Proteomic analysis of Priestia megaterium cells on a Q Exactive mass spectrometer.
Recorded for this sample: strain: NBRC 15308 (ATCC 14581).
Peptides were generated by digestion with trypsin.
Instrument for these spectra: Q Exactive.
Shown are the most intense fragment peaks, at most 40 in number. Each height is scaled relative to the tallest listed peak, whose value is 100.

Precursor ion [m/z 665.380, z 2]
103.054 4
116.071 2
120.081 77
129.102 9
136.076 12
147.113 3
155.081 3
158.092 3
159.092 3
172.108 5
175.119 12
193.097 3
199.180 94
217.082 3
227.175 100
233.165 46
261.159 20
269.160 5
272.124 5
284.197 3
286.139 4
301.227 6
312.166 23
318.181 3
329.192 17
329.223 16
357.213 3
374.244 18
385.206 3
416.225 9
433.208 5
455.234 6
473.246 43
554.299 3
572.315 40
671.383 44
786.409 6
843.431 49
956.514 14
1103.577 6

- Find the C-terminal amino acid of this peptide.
  Arginine, symbol R.

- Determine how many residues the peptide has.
  13 residues in total.

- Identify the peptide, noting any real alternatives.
  ILFIGDVVGSPGR [confident, 98%]

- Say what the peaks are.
  227.18: b2, 199.18: a2, 120.08: immonium F, 843.43: y9, 233.17: int. LF-CO, 671.38: y7, 473.25: y5, 572.32: y6, 312.17: y3-NH3, 261.16: int. LF, 374.24: b3, 329.19: y3, 956.51: y10, 175.12: y1, 416.23: y4, 786.41: y8, 1103.58: y11, 455.23: y5-H2O, 272.12: int. GDV, 433.21: int. FIGD, 286.14: int. IGD, 158.09: y1-NH3, 318.18: int. FIG, 554.30: y6-H2O, 385.21: int. IGDV, 155.08: int. PG

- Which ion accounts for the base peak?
  That peak, m/z 227.175, is b2: the first 2 residues (IL), charge 1+.

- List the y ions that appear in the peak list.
  y1, y3, y4, y5, y6, y7, y8, y9, y10 and y11.

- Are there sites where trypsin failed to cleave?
  Missed sites: 0.